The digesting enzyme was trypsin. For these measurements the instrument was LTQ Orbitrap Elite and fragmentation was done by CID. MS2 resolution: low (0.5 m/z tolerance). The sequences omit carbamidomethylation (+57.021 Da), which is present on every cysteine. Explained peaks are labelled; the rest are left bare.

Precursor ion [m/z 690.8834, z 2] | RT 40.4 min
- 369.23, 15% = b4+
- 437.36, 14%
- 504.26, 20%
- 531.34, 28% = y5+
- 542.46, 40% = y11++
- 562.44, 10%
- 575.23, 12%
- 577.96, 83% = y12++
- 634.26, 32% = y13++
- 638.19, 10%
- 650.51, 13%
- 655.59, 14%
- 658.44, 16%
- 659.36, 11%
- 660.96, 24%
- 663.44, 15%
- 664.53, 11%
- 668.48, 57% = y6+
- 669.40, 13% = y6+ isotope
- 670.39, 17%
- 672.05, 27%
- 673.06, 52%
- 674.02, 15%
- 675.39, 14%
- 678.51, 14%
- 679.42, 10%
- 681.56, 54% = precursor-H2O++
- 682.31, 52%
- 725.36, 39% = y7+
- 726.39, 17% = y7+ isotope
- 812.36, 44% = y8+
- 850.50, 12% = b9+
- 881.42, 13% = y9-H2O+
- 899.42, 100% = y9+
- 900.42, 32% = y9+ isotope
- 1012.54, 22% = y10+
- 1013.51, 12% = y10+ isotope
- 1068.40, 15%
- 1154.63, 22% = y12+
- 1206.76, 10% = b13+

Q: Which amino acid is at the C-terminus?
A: R, arginine.

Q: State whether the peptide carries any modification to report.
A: No, there is none to report.

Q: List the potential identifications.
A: LLAALSSGHGALDR (secure)

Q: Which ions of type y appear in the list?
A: y5, y6, y7, y8, y9, y10, y11, y12 and y13.